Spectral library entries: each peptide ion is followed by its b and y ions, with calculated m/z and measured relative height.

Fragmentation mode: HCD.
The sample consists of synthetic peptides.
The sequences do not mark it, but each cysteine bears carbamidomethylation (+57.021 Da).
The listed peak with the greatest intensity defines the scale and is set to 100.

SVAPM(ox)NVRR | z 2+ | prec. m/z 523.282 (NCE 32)
175.119 (int. 65) [y1]  187.108 (int. 100) [b2]  258.145 (int. 24) [b3]  394.713 (int. 60) [y6^2]  430.232 (int. 35) [y7^2]  430.288 (int. 9) [y3]  788.420 (int. 20) [y6]  859.457 (int. 8) [y7]
871.445 (int. 15) [b8]

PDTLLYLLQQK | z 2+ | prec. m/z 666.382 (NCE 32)
147.113 (int. 14) [y1]  213.087 (int. 65) [b2]  275.171 (int. 21) [y2]  314.135 (int. 90) [b3]  403.230 (int. 22) [y3]  427.219 (int. 42) [b4]  516.314 (int. 44) [y4]  540.303 (int. 23) [b5]
629.398 (int. 44) [y5]  703.366 (int. 18) [b6]  792.461 (int. 100) [y6]  816.450 (int. 9) [b7]  905.545 (int. 74) [y7]  1018.630 (int. 23) [y8]  1119.677 (int. 25) [y9]  1234.704 (int. 23) [y10]

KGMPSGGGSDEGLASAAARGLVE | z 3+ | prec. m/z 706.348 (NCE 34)
148.060 (int. 100) [y1]  186.124 (int. 9) [b2]  247.129 (int. 45) [y2]  317.164 (int. 31) [b3]  437.690 (int. 5) [b10^2]  501.249 (int. 4) [b5]  502.211 (int. 5) [b11^2]  530.722 (int. 27) [b12^2]
587.264 (int. 17) [b13^2]  615.292 (int. 5) [b7]  622.782 (int. 8) [b14^2]  644.373 (int. 42) [y6]  666.298 (int. 4) [b15^2]  672.313 (int. 7) [b8]  715.410 (int. 82) [y7]  759.345 (int. 8) [b9]
786.447 (int. 44) [y8]  850.905 (int. 13) [b19^2]  873.479 (int. 86) [y9]  879.415 (int. 25) [b20^2]  935.957 (int. 41) [b21^2]  944.516 (int. 49) [y10]  985.492 (int. 19) [b22^2]  1003.415 (int. 8) [b11]
1060.436 (int. 81) [b12]  1173.521 (int. 17) [b13]  1244.558 (int. 5) [b14]

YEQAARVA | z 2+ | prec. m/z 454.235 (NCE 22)
189.123 (int. 4) [y2]  293.113 (int. 53) [b2]  308.182 (int. 18) [y6^2]  345.224 (int. 5) [y3]  360.177 (int. 6) [b6^2]  372.704 (int. 4) [y7^2]  409.711 (int. 9) [b7^2]  416.262 (int. 17) [y4]
421.172 (int. 15) [b3]  487.299 (int. 41) [y5]  492.209 (int. 5) [b4]  563.246 (int. 2) [b5]  615.357 (int. 100) [y6]  719.347 (int. 6) [b6]  744.400 (int. 15) [y7]  818.416 (int. 1) [b7]

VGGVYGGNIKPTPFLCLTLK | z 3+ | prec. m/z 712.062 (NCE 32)
147.113 (int. 11) [y1]  157.097 (int. 35) [b2]  214.119 (int. 100) [b3]  260.197 (int. 14) [y2]  313.187 (int. 26) [b4]  361.245 (int. 15) [y3]  447.760 (int. 1) [y7^2]  474.329 (int. 8) [y4]
476.250 (int. 4) [b5]  496.286 (int. 15) [y8^2]  533.272 (int. 1) [b6]  546.810 (int. 1) [y9^2]  572.311 (int. 1) [b12^2]  590.293 (int. 1) [b7]  595.336 (int. 3) [y10^2]  634.359 (int. 16) [y5]
659.384 (int. 11) [y11^2]  704.336 (int. 2) [b8]  715.926 (int. 1) [y12^2]  747.443 (int. 11) [y6]  801.458 (int. 9) [y14^2]  817.420 (int. 4) [b9]  829.969 (int. 42) [y15^2]  894.512 (int. 6) [y7]
911.500 (int. 87) [y16^2]  945.515 (int. 1) [b10]  961.034 (int. 6) [y17^2]  989.545 (int. 17) [y18^2]  991.565 (int. 31) [y8]  1018.056 (int. 55) [y19^2]  1092.612 (int. 4) [y9]  1189.665 (int. 92) [y10]
1317.760 (int. 18) [y11]  1430.844 (int. 2) [y12]  1658.930 (int. 1) [y15]

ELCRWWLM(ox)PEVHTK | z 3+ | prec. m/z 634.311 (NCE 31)
147.113 (int. 5) [y1]  243.134 (int. 3) [b2]  248.160 (int. 6) [y2]  355.695 (int. 15) [y6^2]  385.219 (int. 14) [y3]  429.213 (int. 8) [y7^2]  466.216 (int. 4) [b6^2]  484.288 (int. 11) [y4]
522.758 (int. 4) [b7^2]  559.266 (int. 4) [b4]  596.276 (int. 2) [b8^2]  710.383 (int. 100) [y6]  745.345 (int. 6) [b5]  749.885 (int. 4) [y11^2]  829.900 (int. 17) [y12^2]  857.419 (int. 19) [y7]
931.424 (int. 17) [b6]  970.503 (int. 7) [y8]  1044.508 (int. 12) [b7]  1156.582 (int. 1) [y9]  1191.544 (int. 4) [b8]

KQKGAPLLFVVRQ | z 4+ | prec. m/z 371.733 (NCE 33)
147.076 (int. 18) [y1]  251.161 (int. 3) [y4^2]  257.161 (int. 8) [b2]  303.178 (int. 19) [y2]  305.687 (int. 12) [b6^2]  362.229 (int. 30) [b7^2]  402.246 (int. 100) [y3]  418.771 (int. 12) [b8^2]
442.277 (int. 2) [b4]  492.305 (int. 2) [b9^2]  501.314 (int. 64) [y4]  513.314 (int. 15) [b5]  648.383 (int. 22) [y5]  723.451 (int. 14) [b7]  836.535 (int. 6) [b8]

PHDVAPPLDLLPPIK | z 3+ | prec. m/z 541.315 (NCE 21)
147.113 (int. 5) [y1]  309.156 (int. 77) [b6^2]  357.682 (int. 66) [b7^2]  414.224 (int. 15) [b8^2]  454.302 (int. 100) [y4]  471.738 (int. 31) [b9^2]  520.251 (int. 53) [b5]  528.280 (int. 56) [b10^2]
551.847 (int. 49) [y10^2]  567.386 (int. 36) [y5]  584.822 (int. 22) [b11^2]  617.304 (int. 25) [b6]  680.471 (int. 11) [y6]  795.497 (int. 68) [y7]  908.582 (int. 13) [y8]  942.468 (int. 25) [b9]
1005.634 (int. 12) [y9]  1055.552 (int. 13) [b10]